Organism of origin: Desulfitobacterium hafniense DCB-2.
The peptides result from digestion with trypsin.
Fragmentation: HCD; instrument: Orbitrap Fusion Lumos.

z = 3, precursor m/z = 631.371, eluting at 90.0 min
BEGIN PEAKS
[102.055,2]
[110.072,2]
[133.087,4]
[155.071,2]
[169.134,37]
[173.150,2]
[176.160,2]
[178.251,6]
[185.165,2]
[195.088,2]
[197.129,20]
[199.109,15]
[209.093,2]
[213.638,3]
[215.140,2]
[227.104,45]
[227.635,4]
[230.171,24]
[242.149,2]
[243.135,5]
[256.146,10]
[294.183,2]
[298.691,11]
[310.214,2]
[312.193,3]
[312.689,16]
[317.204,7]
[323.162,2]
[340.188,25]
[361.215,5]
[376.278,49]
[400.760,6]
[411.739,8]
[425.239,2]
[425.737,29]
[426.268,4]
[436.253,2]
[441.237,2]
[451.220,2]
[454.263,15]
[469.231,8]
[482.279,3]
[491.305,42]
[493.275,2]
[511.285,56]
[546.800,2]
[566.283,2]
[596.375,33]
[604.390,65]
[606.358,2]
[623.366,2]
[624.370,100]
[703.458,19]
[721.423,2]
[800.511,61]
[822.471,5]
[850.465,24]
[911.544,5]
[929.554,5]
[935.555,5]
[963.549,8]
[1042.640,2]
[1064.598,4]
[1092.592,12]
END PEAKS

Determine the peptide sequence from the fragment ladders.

The uncharged mass of the precursor at m/z 631.371 (3+) is 1891.091 Da.

y series, reading in from the C-terminus, initial value water plus a proton (19.018):
y1 376.278: +357.260 = K(+229.16)
y2 491.305: +115.027 = D
y3 604.390: +113.085 = L/I
y4 703.458: +99.068 = V
y5 800.511: +97.053 = P
y6 929.554: +129.043 = E
y7 1042.640: +113.086 = L/I
The gap from the last y ion to the whole peptide (MH+) is 849.46, which corresponds to a gap (residues unknown)

The b series goes from the N-terminus, and its starting value is a proton (1.007):
b1 317.204: +316.197 = S with the terminal +229.16
b2 454.263: +137.059 = H
b3 511.285: +57.022 = G
b4 624.370: +113.085 = L/I
b5 721.423: +97.053 = P
b6 850.465: +129.042 = E
b7 963.549: +113.084 = L/I
b8 1092.592: +129.043 = E

Assigned peptide [TMT6plex]-SHGLPELEPVLDK[TMT6plex], theoretical mass 1891.082 Da. The ladders do not distinguish L from I.

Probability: 99%
Ions assigned:
624.370	b4
604.390	y3
800.511	y5
511.285	b3
376.278	y1
227.104	int. PE
491.305	y2
169.134	int. PV-CO
596.375	a4
425.737	b6^2
340.188	int. LPE
230.171	tag ion
850.465	b6
197.129	int. PV
703.458	y4
312.689	b4^2
199.109	int. PE-CO
454.263	b2
1092.592	b8
256.146	b3^2
963.549	b7
469.231	int. PELE
317.204	b1
400.760	y5^2
935.555	a7
822.471	a6
911.544	y6-H2O
929.554	y6
361.215	b5^2
243.135	int. EL
1064.598	a8
227.635	b2^2
426.268	a2
482.279	b7^2
294.183	y3-NH3^2
102.055	immonium E
310.214	int. PVL
546.800	b8^2
110.072	immonium H
209.093	int. PE-H2O
195.088	int. HG
425.239	int. PVLD
493.275	b3-H2O
721.423	b5
1042.640	y7
566.283	int. PELEP
436.253	b2-H2O
215.140	int. EL-CO
606.358	b4-H2O